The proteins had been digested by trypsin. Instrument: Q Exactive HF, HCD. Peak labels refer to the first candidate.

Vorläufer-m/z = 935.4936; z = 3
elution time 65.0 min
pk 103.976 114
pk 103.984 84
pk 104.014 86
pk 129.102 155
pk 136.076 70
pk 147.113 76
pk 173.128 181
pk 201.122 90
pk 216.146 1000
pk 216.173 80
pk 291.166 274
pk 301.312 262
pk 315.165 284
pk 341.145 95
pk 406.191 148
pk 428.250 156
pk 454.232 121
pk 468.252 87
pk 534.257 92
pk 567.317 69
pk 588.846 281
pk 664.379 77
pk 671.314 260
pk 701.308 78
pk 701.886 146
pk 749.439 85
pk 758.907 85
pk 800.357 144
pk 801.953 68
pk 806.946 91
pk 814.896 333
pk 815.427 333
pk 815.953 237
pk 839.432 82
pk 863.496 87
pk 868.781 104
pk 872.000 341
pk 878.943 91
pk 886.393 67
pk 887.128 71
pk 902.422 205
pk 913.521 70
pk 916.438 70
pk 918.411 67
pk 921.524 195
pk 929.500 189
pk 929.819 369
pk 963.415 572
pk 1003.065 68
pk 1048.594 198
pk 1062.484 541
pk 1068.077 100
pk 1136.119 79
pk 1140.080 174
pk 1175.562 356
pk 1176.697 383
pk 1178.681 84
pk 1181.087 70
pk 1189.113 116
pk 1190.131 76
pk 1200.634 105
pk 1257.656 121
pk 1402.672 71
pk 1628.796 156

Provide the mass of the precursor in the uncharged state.
Neutral mass = 3 × (m/z − 1.00728) = 2803.459 Da.

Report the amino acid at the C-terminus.
Lysine, K.

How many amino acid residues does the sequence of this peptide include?
The peptide has 24 residues.

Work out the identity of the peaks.
y_1 at 147.113; y_3 at 291.166; y_4 at 406.191; y_5 at 534.257; y_6 at 671.314; y_7 at 800.357; y_8 at 963.415; y_9 at 1062.484; y_10 at 1175.562; y_12 at 1402.672; y_14 at 1628.796; y_14^2+ at 814.896; y_15^2+ at 878.943; y_20^2+ at 1189.113; b_2 at 201.122; b_3 at 315.165; b_4 at 428.250; b_6 at 664.379; b_8^2+ at 468.252; b_9 at 1048.594; b_10 at 1176.697; b_10^2+ at 588.846; b_12^2+ at 701.886; b_13^2+ at 758.907; b_15^2+ at 872.000; b_16^2+ at 921.524; b_17^2+ at 1003.065; b_19^2+ at 1136.119; b_21^2+ at 1257.656; y_1-H2O at 129.102; b_14-NH3^2+ at 806.946; b_15-NH3^2+ at 863.496; a_2 at 173.128; precursor-H2O^3+ at 929.500; precursor-NH3^3+ at 929.819; int. PEN at 341.145; int. PENL at 454.232; int. PENLL at 567.317; Imm-Y at 136.076

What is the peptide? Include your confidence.
SLNIVHRDIKPENLLVYEHQDGSK
Posterior probability: 99%

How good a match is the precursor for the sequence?
The error is -1.0 ppm relative to the theoretical m/z of 935.4945.

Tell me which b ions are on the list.
b2, b3, b4, b6, b8, b9, b10, b12, b13, b15, b16, b17, b19 and b21.